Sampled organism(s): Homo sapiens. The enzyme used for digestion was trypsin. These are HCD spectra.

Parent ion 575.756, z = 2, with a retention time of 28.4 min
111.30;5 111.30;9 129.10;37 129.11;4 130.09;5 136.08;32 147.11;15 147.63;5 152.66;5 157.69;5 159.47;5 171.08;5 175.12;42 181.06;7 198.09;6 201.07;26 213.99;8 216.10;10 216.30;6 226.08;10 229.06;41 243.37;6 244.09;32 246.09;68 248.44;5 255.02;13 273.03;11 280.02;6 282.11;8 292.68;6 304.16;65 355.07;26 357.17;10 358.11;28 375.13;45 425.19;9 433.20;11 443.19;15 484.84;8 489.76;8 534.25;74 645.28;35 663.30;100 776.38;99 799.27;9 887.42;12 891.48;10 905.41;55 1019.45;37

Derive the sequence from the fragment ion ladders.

The precursor appears at m/z 575.756 with charge 2+; its neutral mass is 1149.497 Da.

The y ladder begins at 19.018 (water plus a proton) and is read from the C-terminus:
y1 175.12: +156.10 = R
y2 304.16: +129.04 = a mass that would fit E
y3 433.20: +129.04 = E
y4 534.25: +101.05 = T
y5 663.30: +129.05 = E
y6 776.38: +113.08 = L/I
y7 905.41: +129.03 = E
y8 1019.45: +114.04 = N
Subtract the last y ion from the whole peptide (MH+): 131.05 = M

b ladder, read from the N-terminal end, beginning with a proton (1.007):
b2 246.09: +245.08 = a mass that would fit M + N
b3 375.13: +129.04 = E

Partial sequence: MNELETE[129.04]R. Each L may be isoleucine.

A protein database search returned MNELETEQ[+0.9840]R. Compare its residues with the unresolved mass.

- Q[+0.9840]: calculated 129.043, observed 129.04
The whole peptide comes to 1149.497 Da, against 1149.497 measured.

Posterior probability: 0.99
Peaks accounted for:
| m/z | ion |
|---|---|
| 129.11 | immonium R |
| 175.12 | y1 |
| 216.10 | int(NE-CO) |
| 226.08 | int(NE-H2O) |
| 229.06 | b2-NH3 |
| 244.09 | int(NE) |
| 246.09 | b2 |
| 304.16 | y2 |
| 357.17 | int(NEL) |
| 358.11 | b3-NH3 |
| 375.13 | b3 |
| 433.20 | y3 |
| 534.25 | y4 |
| 645.28 | y5-H2O |
| 663.30 | y5 |
| 776.38 | y6 |
| 887.42 | y7-H2O |
| 905.41 | y7 |
| 1019.45 | y8 |